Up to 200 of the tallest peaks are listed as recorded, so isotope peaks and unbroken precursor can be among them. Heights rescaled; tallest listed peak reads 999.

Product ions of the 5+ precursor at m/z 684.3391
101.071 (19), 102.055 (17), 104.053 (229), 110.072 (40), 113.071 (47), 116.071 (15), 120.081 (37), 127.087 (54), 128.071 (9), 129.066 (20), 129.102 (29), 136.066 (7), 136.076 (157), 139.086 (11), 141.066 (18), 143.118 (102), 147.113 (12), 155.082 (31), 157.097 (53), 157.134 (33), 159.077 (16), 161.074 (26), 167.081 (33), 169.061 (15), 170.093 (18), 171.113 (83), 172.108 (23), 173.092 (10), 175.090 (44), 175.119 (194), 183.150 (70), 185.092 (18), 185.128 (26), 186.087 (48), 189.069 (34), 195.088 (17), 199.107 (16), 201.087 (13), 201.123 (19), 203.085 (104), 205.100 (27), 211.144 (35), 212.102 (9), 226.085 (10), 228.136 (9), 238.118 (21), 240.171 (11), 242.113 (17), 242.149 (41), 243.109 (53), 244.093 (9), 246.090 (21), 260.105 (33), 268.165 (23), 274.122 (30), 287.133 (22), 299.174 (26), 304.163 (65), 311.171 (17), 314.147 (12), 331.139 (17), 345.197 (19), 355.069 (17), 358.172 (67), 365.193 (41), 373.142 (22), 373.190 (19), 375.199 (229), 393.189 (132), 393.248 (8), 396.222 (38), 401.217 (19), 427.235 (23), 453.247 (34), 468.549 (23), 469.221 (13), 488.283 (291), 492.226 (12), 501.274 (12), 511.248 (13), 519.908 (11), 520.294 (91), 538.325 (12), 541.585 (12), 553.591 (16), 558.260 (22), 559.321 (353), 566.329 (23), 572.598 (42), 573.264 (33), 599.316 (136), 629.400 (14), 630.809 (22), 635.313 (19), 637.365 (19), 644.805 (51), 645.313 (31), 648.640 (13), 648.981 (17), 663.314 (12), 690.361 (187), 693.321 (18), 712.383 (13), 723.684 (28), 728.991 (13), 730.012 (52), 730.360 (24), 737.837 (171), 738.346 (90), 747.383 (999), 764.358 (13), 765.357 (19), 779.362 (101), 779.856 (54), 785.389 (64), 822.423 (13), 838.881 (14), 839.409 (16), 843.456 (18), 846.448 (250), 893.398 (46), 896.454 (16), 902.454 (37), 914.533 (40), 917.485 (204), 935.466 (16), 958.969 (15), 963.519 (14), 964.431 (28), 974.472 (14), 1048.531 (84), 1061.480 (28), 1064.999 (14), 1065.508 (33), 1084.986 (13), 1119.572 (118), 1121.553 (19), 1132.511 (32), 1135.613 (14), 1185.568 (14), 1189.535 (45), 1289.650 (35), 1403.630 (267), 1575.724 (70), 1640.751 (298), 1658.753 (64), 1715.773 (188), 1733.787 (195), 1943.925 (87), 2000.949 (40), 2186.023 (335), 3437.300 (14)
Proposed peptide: TPGHPEFGHTAGVDATTGPLGQGIAMAVGMAIAER (very high, 99%)
PTMs: none; Monoisotopic mass: 3416.6605 Da; Precursor mass error: -0.4 ppm; Share of listed intensity explained: 74%; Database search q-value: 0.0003; Organism: Bacillus subtilis; Measured neutral mass: 3416.659 Da; Residues the ladder does not order: T1-P2, G3-H4, P5-T10, P19-L20
Interpreted peaks: 101.071: imm(Q); 102.055: imm(E); 104.053: imm(M); 110.072: imm(H); 120.081: imm(F); 127.087: PG-28 internal; 129.066: AG internal; 129.102: GV-28 internal; 141.066: TG-18 internal; 155.082: PG internal; 157.097: GV internal; 157.134: IA-28 internal; 159.077: TG internal; 161.074: GM-28 internal; 171.113: a2; 173.092: TA internal; 175.090: AM-28 internal; 175.119: y1; 183.150: PL-28 internal; 185.128: IA internal; 186.087: GQ internal; 189.069: GM internal; 195.088: GH internal; 199.107: b2; 201.087: AE internal; 203.085: AM internal; 211.144: PL internal; 228.136: a3; 238.118: b3-18; 242.149: GIA internal; 243.109: GQG internal; 260.105: GMA internal; 268.165: GPL internal; 274.122: AMA internal; 287.133: y2-17; 299.174: LGQ internal; 304.163: y2; 358.172: y3-17; 365.193: y7-18^2; 373.190: GIAM internal; 375.199: y3; 393.189: b4; 396.222: PLGQ internal; 453.247: PLGQG internal; 468.549: b14^3; 488.283: y4; 492.226: b15^3; 559.321: y5; 566.329: PLGQGI internal; 644.805: b13^2; 648.640: b20^3; 690.361: y6; 693.321: b14-18^2; 730.360: y7-17; 737.837: b15^2; 747.383: y7; 779.362: b16-18^2; 838.881: b17^2; 846.448: y8; 917.485: y9; 1048.531: y10; 1061.480: b10; 1064.999: b22^2; 1065.508: b22^2 isotope; 1119.572: y11; 1132.511: b11; 1185.568: b25^2; 1189.535: b12; 1403.630: b14; 1575.724: b16; 1658.753: b17-18; 1715.773: b18-18; 1733.787: b18; 1943.925: b20; 2000.949: b21; 2186.023: b23

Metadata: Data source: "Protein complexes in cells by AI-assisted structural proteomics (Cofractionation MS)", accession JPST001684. Organism(s): Bacillus subtilis subsp. subtilis str. 168. Sample conditions: strain: 168. Digested with trypsin. The instrument in this experiment was Q Exactive.